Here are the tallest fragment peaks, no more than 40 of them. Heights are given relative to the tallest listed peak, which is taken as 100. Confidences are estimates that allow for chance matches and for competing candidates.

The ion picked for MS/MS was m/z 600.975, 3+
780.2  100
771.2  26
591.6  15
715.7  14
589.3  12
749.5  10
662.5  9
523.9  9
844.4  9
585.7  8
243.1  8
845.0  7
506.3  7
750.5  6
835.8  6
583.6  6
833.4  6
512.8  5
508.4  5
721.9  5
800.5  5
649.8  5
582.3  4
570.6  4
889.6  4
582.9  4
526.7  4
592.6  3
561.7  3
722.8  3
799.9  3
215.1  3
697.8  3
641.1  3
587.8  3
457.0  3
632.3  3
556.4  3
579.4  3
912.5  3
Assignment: IEEMEKEYSGVVFIK, probability 99%
Modifications: none | Formula: C82H129N17O26S | Theoretical neutral mass: 1799.9015 Da | Backbone bonds with an ion: 9 of 14 | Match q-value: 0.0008 | Neutral mass: 1799.903 Da | Residues the ladder does not order: M4-E5, K6-E7, G10-V11, F13-K15
Peak labels:
780.2  100 = y13^2+
771.2  26 = y13-18^2+ or b13^2+
591.6  15 = ?
715.7  14 = y12^2+
589.3  12 = ?
749.5  10 = y7
662.5  9 = y6
523.9  9 = ?
844.4  9 = y14^2+
585.7  8 = y10^2+
243.1  8 = b2
845.0  7 = ?
506.3  7 = y4
750.5  6 = ?
835.8  6 = ?
583.6  6 = ?
833.4  6 = ?
512.8  5 = ?
508.4  5 = ?
721.9  5 = ?
800.5  5 = ?
649.8  5 = ?
582.3  4 = ?
570.6  4 = ?
889.6  4 = b7
582.9  4 = ?
526.7  4 = b8^2+
592.6  3 = ?
561.7  3 = ?
722.8  3 = ?
799.9  3 = ?
215.1  3 = a2
697.8  3 = b12^2+
641.1  3 = ?
587.8  3 = ?
457.0  3 = y8^2+
632.3  3 = b5
556.4  3 = ?
579.4  3 = ?
912.5  3 = y8

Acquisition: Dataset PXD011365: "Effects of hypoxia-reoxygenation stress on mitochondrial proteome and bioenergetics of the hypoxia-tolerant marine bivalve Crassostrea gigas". The biological material was derived from Magallana gigas. Sample conditions: material: gill mitochondria. Proteolytic enzyme: trypsin. Fragmentation: CID. Expect fragment mass errors of up to 0.5 m/z.